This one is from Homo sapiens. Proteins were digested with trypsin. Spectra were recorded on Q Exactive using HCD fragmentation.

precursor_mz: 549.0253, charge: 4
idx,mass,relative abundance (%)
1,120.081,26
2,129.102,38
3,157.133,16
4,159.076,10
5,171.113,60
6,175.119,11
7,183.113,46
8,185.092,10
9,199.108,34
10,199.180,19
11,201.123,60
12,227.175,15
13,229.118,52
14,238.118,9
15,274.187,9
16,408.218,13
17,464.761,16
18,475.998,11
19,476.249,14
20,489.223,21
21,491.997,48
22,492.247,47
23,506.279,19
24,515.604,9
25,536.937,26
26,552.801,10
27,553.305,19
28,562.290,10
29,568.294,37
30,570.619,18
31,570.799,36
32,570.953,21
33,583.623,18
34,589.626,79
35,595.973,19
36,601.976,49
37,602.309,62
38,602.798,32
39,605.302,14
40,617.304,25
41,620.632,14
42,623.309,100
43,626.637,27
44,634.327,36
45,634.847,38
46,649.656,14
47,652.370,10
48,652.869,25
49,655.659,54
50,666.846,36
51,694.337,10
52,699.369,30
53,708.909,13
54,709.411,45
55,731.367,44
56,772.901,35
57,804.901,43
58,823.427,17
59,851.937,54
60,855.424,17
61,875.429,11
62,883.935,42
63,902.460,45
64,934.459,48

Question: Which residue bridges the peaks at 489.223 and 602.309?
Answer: Between the peaks lies a gap of 113.086, matching leucine or isoleucine (L/I), for which the residue mass is 113.084.

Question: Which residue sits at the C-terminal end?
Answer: The residue is arginine (R).

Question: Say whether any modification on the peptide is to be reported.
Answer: Yes, record oxidation on M11 and carbamidomethylation on C17.

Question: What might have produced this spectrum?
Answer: LDPTGTFEKEM[Oxidation]IGRIPC[Carbamidomethyl]GR 99%

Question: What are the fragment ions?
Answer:
- y1 +R, 175.119
- y4 +PC[Carbamidomethyl]G, 489.223
- y5 +I, 602.309
- y7++ +GR, 408.218
- y8++ +I, 464.761
- y10++ +EM[Oxidation], 602.798
- y11++ +K, 666.846
- y12++ +E, 731.367
- y13++ +F, 804.901
- y13+++, 536.937
- y14++ +T, 855.424
- y14+++, 570.619
- y15++ +G, 883.935
- y15+++, 589.626
- y16++ +T, 934.459
- y16+++, 623.309
- y17+++ +P, 655.659
- y17++++, 491.997
- b2 +LD, 229.118
- y10-CH4SO++, 570.799
- y11-CH4SO++, 634.847
- y12-CH4SO++, 699.369
- y13-CH4SO++, 772.901
- y14-CH4SO++, 823.427
- y15-CH4SO++, 851.937
- y15-NH3++, 875.429
- y16-CH4SO++, 902.460
- a2, 201.123
- int(TG), 159.076
- int(IG), 171.113
- int(PT), 199.108
- Imm-F, 120.081
- y17++++ isotope, 492.247
- y14+++ isotope, 570.953